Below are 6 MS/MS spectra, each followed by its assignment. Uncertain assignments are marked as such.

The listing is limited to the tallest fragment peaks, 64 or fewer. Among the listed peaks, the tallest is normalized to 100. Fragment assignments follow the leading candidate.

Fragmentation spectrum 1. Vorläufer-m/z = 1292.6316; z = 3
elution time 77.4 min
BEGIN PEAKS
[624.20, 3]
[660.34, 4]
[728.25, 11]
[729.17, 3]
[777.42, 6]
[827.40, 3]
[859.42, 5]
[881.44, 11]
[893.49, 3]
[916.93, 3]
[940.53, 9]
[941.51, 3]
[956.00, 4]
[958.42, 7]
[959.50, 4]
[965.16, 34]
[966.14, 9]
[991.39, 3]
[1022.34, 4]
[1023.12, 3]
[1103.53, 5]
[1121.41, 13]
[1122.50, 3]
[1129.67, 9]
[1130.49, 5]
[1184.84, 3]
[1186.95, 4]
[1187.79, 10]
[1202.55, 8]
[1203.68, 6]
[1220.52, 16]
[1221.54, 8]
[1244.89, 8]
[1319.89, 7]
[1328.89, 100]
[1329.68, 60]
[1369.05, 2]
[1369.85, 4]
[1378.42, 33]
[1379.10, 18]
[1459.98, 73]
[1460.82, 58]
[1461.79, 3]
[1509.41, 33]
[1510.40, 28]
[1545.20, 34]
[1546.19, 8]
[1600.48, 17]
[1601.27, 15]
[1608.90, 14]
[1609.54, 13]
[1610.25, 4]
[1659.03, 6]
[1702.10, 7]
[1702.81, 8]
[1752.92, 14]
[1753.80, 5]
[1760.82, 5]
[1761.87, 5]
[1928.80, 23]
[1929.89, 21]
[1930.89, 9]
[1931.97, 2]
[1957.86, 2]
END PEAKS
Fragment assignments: y7 = 777.42; y16 = 1760.82; y16++ = 881.44; y18 = 1928.80; y18++ = 965.16; y19++ = 1022.34; y21++ = 1129.67; y22++ = 1186.95; y25++ = 1328.89; y26++ = 1378.42; y27++ = 1459.98; y28++ = 1509.41; y29++ = 1545.20; y30++ = 1608.90; b7 = 660.34; b9 = 859.42; b10 = 958.42; b11 = 1121.41; b12 = 1220.52; y18-H2O++ = 956.00; y26-H2O++ = 1369.05; b10-H2O = 940.53; b11-H2O = 1103.53; b12-H2O = 1202.55; b16-H2O or y30-NH3++ = 1600.48; b10-H2O iso1 = 941.51; b10 iso1 = 959.50; b11 iso1 = 1122.50; b12-H2O iso1 = 1203.68; b12 iso1 = 1221.54; y16 iso1 = 1761.87; y18 iso1 = 1929.89
Best candidate: N[Deamidated]GSITSVQAVYVPADDLTDPAPATTFTHLDATTELSR
Conf.: 0.65
Close rivals: NGSITSVQ[Deamidated]AVYVPADDLTDPAPATTFTHLDATTELSR 0.15

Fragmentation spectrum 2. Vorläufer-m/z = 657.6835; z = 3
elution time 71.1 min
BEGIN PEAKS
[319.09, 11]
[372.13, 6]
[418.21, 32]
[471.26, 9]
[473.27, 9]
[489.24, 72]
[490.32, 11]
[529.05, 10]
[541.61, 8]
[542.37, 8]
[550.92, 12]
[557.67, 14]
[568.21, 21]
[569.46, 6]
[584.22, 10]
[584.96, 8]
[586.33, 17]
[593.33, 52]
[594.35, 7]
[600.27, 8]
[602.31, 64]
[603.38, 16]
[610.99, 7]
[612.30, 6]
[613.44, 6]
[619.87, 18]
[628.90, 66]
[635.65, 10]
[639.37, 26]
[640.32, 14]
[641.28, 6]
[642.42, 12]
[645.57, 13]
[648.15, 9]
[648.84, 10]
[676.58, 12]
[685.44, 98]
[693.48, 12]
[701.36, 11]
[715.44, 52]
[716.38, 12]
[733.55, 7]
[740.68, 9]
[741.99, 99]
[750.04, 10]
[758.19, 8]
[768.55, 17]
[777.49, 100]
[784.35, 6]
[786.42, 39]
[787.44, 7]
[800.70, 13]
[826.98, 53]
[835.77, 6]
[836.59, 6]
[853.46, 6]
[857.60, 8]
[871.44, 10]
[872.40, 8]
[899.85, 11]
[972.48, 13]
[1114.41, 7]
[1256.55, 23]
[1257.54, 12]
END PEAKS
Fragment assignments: no ion series assigned
Best candidate: unidentified

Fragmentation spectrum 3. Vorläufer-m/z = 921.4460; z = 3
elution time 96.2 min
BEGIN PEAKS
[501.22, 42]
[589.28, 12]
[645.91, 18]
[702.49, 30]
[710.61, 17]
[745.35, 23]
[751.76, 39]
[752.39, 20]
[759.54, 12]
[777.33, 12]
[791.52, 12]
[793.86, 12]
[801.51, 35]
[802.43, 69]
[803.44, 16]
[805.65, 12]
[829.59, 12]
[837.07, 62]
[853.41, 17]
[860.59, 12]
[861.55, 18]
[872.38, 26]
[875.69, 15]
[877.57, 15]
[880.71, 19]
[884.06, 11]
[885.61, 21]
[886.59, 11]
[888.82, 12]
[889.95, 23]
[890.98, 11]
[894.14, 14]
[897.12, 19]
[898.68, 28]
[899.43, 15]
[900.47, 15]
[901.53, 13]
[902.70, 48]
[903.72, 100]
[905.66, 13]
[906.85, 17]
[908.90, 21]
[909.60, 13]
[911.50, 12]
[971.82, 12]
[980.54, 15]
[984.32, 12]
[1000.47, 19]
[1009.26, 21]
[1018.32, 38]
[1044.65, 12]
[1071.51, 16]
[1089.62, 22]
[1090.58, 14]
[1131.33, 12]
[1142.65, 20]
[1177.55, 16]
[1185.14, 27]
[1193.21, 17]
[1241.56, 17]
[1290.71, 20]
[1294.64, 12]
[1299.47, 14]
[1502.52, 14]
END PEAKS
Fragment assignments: y4 = 501.22; y10 = 1089.62; b12 = 1177.55; b13 = 1290.71; b13++ = 645.91; b14++ = 702.49; b15++ = 751.76; b16++ = 801.51; b17++ = 837.07; b18++ = 880.71; b23++ = 1131.33; y11-H2O = 1142.65; y10 iso1 = 1090.58
Best candidate: NM[Oxidation]ITGAAQMDGAILVVASTDGPMPQTR isolated at M+1
Conf.: 0.70

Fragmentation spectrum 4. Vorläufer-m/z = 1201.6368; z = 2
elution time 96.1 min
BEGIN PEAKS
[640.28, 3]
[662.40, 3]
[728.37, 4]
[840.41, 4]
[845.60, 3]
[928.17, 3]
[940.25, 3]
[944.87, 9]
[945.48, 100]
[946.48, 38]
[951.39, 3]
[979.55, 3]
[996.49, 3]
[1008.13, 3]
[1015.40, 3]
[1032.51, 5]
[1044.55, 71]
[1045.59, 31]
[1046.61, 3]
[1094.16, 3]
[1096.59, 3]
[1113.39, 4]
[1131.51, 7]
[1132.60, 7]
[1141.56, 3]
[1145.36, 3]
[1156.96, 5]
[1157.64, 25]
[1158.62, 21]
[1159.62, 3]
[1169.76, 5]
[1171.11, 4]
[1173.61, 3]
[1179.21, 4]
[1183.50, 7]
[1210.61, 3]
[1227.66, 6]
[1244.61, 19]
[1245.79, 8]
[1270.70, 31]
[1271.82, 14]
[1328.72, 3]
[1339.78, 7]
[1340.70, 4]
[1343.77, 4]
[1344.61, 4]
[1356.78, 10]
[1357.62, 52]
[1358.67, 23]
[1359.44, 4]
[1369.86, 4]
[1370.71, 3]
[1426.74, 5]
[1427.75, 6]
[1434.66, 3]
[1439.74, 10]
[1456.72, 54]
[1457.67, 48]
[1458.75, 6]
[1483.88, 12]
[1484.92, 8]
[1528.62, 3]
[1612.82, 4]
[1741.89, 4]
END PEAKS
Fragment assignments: y9 = 945.48; y10 = 1044.55; y11 = 1157.64; y12 = 1270.70; y13 = 1369.86; y14 = 1426.74; y15 = 1483.88; y16 = 1612.82; b10 = 1032.51; b11 = 1131.51; b12 = 1244.61; b13 = 1357.62; b14 = 1456.72; b10-NH3 = 1015.40; b12-NH3 = 1227.66; b13-H2O = 1339.78; b14-NH3 = 1439.74; y9 iso1 = 946.48; y10 iso1 = 1045.59; y11 iso1 = 1158.62; b12 iso1 = 1245.79; y12 iso1 = 1271.82; b13 iso1 = 1358.67; y13 iso1 = 1370.71; b14 iso1 = 1457.67; y15 iso1 = 1484.92
Best candidate: VFDGELQEGGVLIVPQNFAVAAK isolated at M+1
Conf.: 0.40
Close rivals: VFDGELQEGGVLIVPQN[Deamidated]FAVAAK 0.30; VFDGELQEGGVLIVPQ[Deamidated]NFAVAAK 0.15

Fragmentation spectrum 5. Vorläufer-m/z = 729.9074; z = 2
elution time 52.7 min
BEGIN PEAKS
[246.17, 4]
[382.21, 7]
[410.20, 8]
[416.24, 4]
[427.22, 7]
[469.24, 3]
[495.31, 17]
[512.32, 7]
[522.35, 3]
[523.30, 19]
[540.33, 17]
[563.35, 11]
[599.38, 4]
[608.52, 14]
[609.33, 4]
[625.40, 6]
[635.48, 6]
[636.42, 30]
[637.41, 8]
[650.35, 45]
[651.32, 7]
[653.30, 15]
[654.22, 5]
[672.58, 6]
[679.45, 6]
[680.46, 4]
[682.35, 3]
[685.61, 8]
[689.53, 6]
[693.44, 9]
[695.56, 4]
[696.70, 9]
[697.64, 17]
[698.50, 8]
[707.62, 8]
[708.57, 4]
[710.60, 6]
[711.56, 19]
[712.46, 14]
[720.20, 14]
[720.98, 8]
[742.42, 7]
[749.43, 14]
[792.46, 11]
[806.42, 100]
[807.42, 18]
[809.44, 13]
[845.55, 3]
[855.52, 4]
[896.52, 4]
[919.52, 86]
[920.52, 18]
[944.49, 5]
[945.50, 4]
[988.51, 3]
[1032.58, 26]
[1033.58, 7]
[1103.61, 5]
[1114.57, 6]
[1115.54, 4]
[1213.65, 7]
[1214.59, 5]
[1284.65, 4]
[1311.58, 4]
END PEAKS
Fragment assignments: y6 = 563.35; y7 = 650.35; y8 = 749.43; y9 = 806.42; y10 = 919.52; y11 = 1032.58; y12 = 1103.61; b5 = 427.22; b6 = 540.33; b7 = 653.30; b9 = 809.44; b10 = 896.52; b5-NH3 = 410.20; b6-H2O = 522.35; b6-NH3 = 523.30; b7-H2O = 635.48; b7-NH3 = 636.42; b8-NH3 = 693.44; b9-NH3 = 792.46; a6 = 512.32; a7 = 625.40; b7-NH3 iso1 = 637.41; y7 iso1 = 651.32; b7 iso1 = 654.22; y9 iso1 = 807.42; y10 iso1 = 920.52; y11 iso1 = 1033.58
Best candidate: LGANAILGVSMATAVA
Conf.: 0.90
Calculated mass: 1457.7912 Da
Explained intensity: 66%
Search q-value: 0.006
Residues the ladder does not order: L1-N4, M11-A16

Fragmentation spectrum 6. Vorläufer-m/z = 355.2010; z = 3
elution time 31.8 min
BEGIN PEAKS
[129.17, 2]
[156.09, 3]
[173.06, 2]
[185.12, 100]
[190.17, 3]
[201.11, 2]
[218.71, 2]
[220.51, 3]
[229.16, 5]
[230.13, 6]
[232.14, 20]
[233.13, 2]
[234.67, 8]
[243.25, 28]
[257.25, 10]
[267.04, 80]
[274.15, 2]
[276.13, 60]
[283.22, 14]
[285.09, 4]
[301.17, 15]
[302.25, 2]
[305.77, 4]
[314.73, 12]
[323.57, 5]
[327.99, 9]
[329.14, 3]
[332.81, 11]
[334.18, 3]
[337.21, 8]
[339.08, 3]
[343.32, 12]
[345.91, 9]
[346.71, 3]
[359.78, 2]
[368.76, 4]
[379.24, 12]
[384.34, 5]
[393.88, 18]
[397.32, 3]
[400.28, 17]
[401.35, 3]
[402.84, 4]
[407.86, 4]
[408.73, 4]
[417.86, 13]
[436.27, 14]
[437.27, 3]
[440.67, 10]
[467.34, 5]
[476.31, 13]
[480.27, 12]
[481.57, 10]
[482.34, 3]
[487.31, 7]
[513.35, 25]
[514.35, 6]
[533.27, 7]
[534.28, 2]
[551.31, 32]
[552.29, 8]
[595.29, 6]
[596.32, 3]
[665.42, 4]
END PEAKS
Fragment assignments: y2 = 232.14; y3 = 379.24; y4 = 436.27; y5 = 551.31; y5++ = 276.13; y6++ = 332.81; y8++ = 417.86; b2 = 230.13; b4 = 400.28; b5 = 513.35; b5++ = 257.25; b6++ = 314.73; b7++ = 343.32; a3 = 301.17; b4 iso1 = 401.35; y4 iso1 = 437.27; b5 iso1 = 514.35; y5 iso1 = 552.29
Best candidate: TKVAIN[Deamidated]GFGR
Conf.: 0.99
Calculated mass: 1062.5822 Da
Explained intensity: 39%
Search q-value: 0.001
Residues the ladder does not order: T1-K2, V3-A4, G9-R10

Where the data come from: The peptides result from digestion with trypsin. Spectra from LTQ Orbitrap Velos, fragmentation method CID. Fragments were measured at unit resolution, so match them within 0.5 m/z.